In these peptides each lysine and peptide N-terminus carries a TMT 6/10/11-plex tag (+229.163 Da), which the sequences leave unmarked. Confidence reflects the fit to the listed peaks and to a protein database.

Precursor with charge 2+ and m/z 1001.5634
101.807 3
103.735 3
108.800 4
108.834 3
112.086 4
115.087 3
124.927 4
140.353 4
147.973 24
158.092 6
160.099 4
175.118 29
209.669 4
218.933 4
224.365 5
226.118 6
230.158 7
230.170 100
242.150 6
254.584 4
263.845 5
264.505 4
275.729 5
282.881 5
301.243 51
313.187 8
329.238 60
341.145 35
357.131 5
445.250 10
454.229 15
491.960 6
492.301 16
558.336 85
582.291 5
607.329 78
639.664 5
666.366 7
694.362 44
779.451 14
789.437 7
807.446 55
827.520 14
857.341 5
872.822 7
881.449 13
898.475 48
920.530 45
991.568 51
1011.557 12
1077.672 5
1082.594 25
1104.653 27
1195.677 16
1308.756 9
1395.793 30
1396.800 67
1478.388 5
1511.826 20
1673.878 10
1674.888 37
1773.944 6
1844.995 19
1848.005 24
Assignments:
- 112.086: imm R-NH3
- 158.092: y1-NH3+
- 175.118: y1+
- 226.118: PQ internal
- 230.170: cleaved tag
- 242.150: LQ internal
- 301.243: a1+
- 313.187: LQA internal
- 329.238: b1+
- 341.145: PQD internal
- 445.250: y4+
- 454.229: LPQD internal
- 492.301: b2+
- 558.336: y5+
- 582.291: PQDLQ internal
- 607.329: b3+
- 666.366: a4+
- 694.362: b4+
- 779.451: a5+
- 789.437: b5-H2O+
- 807.446: b5+
- 881.449: y8-NH3+
- 898.475: y8+
- 920.530: b6+
- 991.568: b7+
- 1011.557: y9+
- 1082.594: y10+
- 1104.653: b8+
- 1195.677: y11+
- 1308.756: y12+
- 1395.793: y13+
- 1673.878: y15+
Suggested sequence: VYDSLLALPQDLQAAR [confident]
Calculated mass: 2001.1098 Da
Precursor mass error: +1.2 ppm
Bond coverage: 11 of 15
Residues the ladder does not order: P9-D11, Q13-A15

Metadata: The sample derives from Canis lupus familiaris. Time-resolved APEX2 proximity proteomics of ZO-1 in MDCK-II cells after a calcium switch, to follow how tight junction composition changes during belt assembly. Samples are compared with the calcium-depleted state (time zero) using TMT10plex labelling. The sample: strain: MDCK-II. Proteins were digested with trypsin. Note that the instrument was Orbitrap Fusion Lumos.